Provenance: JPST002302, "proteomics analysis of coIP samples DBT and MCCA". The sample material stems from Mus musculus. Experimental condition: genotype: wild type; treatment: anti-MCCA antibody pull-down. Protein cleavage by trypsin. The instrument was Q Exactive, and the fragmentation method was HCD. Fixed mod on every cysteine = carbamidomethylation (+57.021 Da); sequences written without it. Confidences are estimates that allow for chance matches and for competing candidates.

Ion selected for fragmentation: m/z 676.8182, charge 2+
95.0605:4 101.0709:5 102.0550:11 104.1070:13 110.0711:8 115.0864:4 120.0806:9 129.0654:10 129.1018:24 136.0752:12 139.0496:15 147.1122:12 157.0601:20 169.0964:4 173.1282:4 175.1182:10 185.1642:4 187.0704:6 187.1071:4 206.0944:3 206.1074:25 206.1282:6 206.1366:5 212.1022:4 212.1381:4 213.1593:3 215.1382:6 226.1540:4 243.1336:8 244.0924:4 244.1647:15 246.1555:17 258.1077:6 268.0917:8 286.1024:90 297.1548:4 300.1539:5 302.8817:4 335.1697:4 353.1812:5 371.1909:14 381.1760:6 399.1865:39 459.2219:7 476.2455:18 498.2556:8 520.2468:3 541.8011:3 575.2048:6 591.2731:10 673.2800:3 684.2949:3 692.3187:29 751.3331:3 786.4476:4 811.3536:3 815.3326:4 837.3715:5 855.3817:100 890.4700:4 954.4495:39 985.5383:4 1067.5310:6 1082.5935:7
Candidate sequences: {"[Acetyl]-GGELVYTDTEAR": 0.85}
Molecular formula: C57H89N15O23
Error: -2.8 ppm
Backbone bonds with an ion: 9 of 11
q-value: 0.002
Species: Mus musculus
Interpreted peaks: {"y1": 175.1182, "y2": 246.1555, "y4": 476.2455, "y5": 591.2731, "y6": 692.3187, "y7": 855.3817, "y8": 954.4495, "y9": 1067.5310, "b2": 157.0601, "b3": 286.1024, "b4": 399.1865, "b5": 498.2556, "y4-NH3": 459.2219, "y7-H2O": 837.3715, "b2-H2O": 139.0496, "b3-H2O": 268.0917, "b4-H2O": 381.1760, "a2": 129.0654, "a3": 258.1077, "a4": 371.1909, "LV-CO internal": 185.1642, "GE internal": 187.0704, "LV internal": 213.1593, "EL-CO internal": 215.1382, "EL internal": 243.1336, "GEL internal": 300.1539, "immonium E": 102.0550, "immonium Y": 136.0752}